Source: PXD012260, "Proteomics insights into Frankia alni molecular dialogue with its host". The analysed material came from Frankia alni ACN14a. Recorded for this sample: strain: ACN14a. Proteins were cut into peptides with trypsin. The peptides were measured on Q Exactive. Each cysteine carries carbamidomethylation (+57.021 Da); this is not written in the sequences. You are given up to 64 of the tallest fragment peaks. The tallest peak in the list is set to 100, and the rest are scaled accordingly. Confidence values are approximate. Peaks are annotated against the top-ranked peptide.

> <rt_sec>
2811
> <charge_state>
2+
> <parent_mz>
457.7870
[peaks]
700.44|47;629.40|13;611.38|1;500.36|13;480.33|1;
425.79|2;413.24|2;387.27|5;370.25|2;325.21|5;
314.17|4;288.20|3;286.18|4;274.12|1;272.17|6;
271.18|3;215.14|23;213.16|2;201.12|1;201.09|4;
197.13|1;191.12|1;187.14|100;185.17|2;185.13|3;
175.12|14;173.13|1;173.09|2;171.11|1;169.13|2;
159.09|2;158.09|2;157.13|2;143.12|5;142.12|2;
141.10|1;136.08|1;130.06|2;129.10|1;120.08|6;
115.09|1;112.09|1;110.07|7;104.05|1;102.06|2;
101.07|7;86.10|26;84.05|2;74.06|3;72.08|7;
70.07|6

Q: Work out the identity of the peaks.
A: 72.08 is V immonium, 74.06 is a1, 84.05 is E-H2O immonium, 86.10 is L/I immonium, 102.06 is E immonium, 112.09 is R-NH3 immonium, 157.13 is int(LA-CO), 158.09 is y1-NH3, 173.09 is int(AE-CO), 175.12 is y1, 185.13 is int(LA), 185.17 is int(IV-CO), 187.14 is a2, 197.13 is b2-H2O, 201.09 is int(AE), 213.16 is int(IV), 215.14 is b2, 271.18 is y2-NH3, 286.18 is b3, 288.20 is y2, 314.17 is int(LAE), 370.25 is y3-NH3, 387.27 is y3, 413.24 is int(AEIV), 500.36 is y4, 629.40 is y5, 700.44 is y6

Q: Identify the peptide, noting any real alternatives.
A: TLAEIVLR (99%)

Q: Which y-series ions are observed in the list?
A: y1, y2, y3, y4, y5 and y6.

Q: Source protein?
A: Chromosomal replication initiator protein DnaA (dnaA, Q0RUQ4), residues 418 to 425.

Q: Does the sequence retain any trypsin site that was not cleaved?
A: None.

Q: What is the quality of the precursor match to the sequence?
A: By calculation the m/z is 457.7871, which means an error of -0.2 ppm.